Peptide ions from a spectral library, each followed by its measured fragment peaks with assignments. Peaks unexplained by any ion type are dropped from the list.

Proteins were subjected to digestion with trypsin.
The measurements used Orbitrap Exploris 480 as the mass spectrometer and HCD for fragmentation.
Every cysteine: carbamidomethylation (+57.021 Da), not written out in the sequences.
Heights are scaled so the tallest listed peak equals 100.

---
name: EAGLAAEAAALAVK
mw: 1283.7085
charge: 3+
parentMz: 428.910
mz: [102.055, 129.102, 147.113, 173.091, 183.076, 201.086, 246.180, 317.217, 353.180, 424.220, 442.229, 495.253, 501.341, 513.269, 572.377, 642.305, 643.412, 772.458]
intensity: [100, 38, 42, 21, 20, 37, 21, 53, 30, 48, 29, 28, 80, 26, 92, 18, 76, 19]
ion: ["a1", "y1-H2O", "y1", "a2", "b2-H2O", "b2", "y2", "y3", "b4-H2O", "b5-H2O", "b5", "b6-H2O", "y5", "b6", "y6", "b7", "y7", "y8"]
Reliability: 99%

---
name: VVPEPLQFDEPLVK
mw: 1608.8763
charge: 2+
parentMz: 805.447
mz: [129.102, 130.086, 147.113, 171.149, 183.149, 199.108, 199.144, 211.144, 227.102, 246.181, 324.155, 339.202, 437.238, 456.318, 468.245, 565.299, 585.366, 593.329, 601.301, 657.847, 700.389, 706.376, 706.877, 730.340, 755.909, 756.411, 847.454, 958.483, 975.515, 1088.604, 1185.651, 1314.693, 1411.747]
intensity: [8, 5, 21, 54, 16, 46, 25, 14, 99, 7, 6, 17, 8, 20, 7, 7, 14, 100, 6, 5, 12, 82, 83, 8, 7, 9, 31, 7, 30, 10, 100, 7, 49]
ion: ["y1-H2O", "y1-NH3", "y1", "a2", "int PL-CO", "int PE-CO", "b2", "int PL", "int PE", "y2", "int PEP", "int PLQ", "int PEPL", "y4", "int EPLQ", "int PEPLQ", "y5", "y10^2+", "int PLQFD", "y11^2+", "y6", "y12^2+", "y12^2+ M+1", "int PLQFDE", "y13^2+", "y13^2+ M+1", "y7", "y8-NH3", "y8", "y9", "y10", "y11", "y12"]
Reliability: 99%

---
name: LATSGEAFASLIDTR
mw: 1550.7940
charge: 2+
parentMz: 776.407
mz: [102.055, 120.081, 157.134, 161.092, 171.076, 173.092, 175.119, 185.128, 187.071, 189.087, 201.123, 258.109, 268.165, 274.102, 276.166, 286.177, 345.139, 355.198, 375.150, 391.192, 504.276, 541.262, 612.301, 617.360, 630.310, 704.393, 759.375, 767.894, 922.497, 993.536, 1122.585, 1179.595, 1266.635, 1367.686, 1438.730]
intensity: [10, 15, 28, 6, 11, 11, 24, 69, 9, 16, 12, 9, 10, 8, 74, 25, 8, 14, 7, 25, 17, 16, 9, 17, 12, 58, 13, 8, 100, 96, 26, 52, 47, 26, 7]
ion: ["imm(E)", "imm(F)", "a2", "int TS-CO", "int TS-H2O", "int AT", "y1", "b2", "int GE", "int TS", "int SL", "int GEA", "b3-H2O", "int SGE", "y2", "b3", "int SGEA", "b4-H2O", "int TSGE", "y3", "y4", "b6-H2O", "b7-H2O", "y5", "b7", "y6", "b8-H2O", "precursor-NH3^2+", "y8", "y9", "y10", "y11", "y12", "y13", "y14"]
Reliability: 99%

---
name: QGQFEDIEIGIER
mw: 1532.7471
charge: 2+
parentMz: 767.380
mz: [101.071, 102.054, 120.081, 158.092, 168.076, 169.060, 175.119, 186.087, 276.133, 277.118, 296.134, 297.118, 304.161, 314.145, 392.142, 444.185, 474.266, 573.228, 587.349, 590.249, 687.269, 688.256, 705.283, 716.393, 758.375, 829.477, 944.503, 1055.536, 1073.546, 1220.615, 1348.664, 1405.688]
intensity: [48, 7, 48, 7, 18, 9, 29, 27, 18, 17, 12, 90, 19, 39, 11, 29, 70, 16, 48, 7, 9, 22, 7, 81, 91, 47, 100, 9, 81, 84, 17, 15]
ion: ["a1", "imm(E)", "imm(F)", "a2", "b2-H2O", "b2-NH3", "y1", "b2", "int QF", "int FE", "b3-H2O", "b3-NH3", "y2", "b3", "int FED", "b4-NH3", "y4", "b5-NH3", "y5", "b5", "b6-H2O", "b6-NH3", "b6", "y6", "precursor-H2O^2+", "y7", "y8", "y9-H2O", "y9", "y10", "y11", "y12"]
Reliability: 99%

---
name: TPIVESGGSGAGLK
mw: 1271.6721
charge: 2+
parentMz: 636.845
mz: [129.102, 130.086, 147.113, 171.113, 199.107, 310.211, 312.191, 411.262, 540.302, 586.321, 627.839, 646.353, 733.383, 844.419, 862.426, 961.495, 1074.578]
intensity: [47, 15, 40, 33, 31, 11, 49, 20, 11, 26, 23, 23, 51, 11, 96, 100, 33]
ion: ["y1-H2O", "y1-NH3", "y1", "a2", "b2", "int PIV", "b3", "b4", "b5", "y13^2+", "precursor-H2O^2+", "y8", "y9", "y10-H2O", "y10", "y11", "y12"]
Reliability: 99%